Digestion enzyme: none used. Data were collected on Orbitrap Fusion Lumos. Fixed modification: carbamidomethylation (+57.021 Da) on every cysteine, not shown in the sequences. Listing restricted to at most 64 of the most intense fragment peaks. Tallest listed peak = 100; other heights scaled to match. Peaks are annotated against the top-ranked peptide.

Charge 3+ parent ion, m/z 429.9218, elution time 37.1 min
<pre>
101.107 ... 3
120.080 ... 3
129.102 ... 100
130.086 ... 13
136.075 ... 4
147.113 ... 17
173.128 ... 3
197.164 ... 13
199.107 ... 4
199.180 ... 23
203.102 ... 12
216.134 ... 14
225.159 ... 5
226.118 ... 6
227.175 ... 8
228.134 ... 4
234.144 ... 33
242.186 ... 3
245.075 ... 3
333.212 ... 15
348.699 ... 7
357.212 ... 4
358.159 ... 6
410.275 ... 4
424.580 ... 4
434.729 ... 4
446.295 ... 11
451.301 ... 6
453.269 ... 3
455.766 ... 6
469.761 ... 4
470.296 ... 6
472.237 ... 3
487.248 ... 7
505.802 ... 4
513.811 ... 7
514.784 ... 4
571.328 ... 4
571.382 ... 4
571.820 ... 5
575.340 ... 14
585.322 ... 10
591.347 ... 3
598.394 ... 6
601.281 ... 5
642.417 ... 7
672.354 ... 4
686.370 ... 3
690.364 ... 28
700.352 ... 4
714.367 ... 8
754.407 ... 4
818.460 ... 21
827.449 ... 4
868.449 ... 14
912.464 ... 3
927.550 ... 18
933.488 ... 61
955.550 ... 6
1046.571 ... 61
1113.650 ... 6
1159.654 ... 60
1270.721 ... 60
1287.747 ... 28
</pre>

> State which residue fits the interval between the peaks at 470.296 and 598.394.
The step is 128.098; lysine (K) has residue mass 128.095 and matches it.

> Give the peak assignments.
147.113 (y_1 +K); 234.144 (y_2 +S); 333.212 (y_3 +V); 446.295 (y_4 +L); 575.340 (y_5 +E); 690.364 (y_6 +D); 818.460 (y_7 +K); 933.488 (y_8 +D); 1046.571 (y_9 +L); 1159.654 (y_10 +L); 242.186 (b_2 +KL); 470.296 (b_4 +LD); 598.394 (b_5 +K); 357.212 (b_6++ +D); 955.550 (b_8 +EL); 571.328 (b_10++ +VS); 129.102 (y_1-H2O); 130.086 (y_1-NH3); 216.134 (y_2-H2O); 672.354 (y_6-H2O); 514.784 (y_9-H2O++); 571.820 (y_10-NH3++); 225.159 (b_2-NH3); 453.269 (b_4-NH3); 348.699 (b_6-NH3++); 469.761 (b_8-NH3++); 101.107 (a_1); 927.550 (a_8); 1287.747 (precursor); 199.180 (int. LL-CO); 227.175 (int. LL); 245.075 (int. DE); 358.159 (int. DEL); 472.237 (int. LDKD)

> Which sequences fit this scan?
KLLDKDELVSK
Confidence: 99%

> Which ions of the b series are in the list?
b2, b4, b5, b6, b8 and b10.

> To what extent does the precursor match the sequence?
The theoretical m/z is 429.9221, which gives an error of -0.8 ppm.

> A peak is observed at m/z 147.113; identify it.
Ion y_1 is the peak at m/z 147.113: the last residue (K), charge 1+.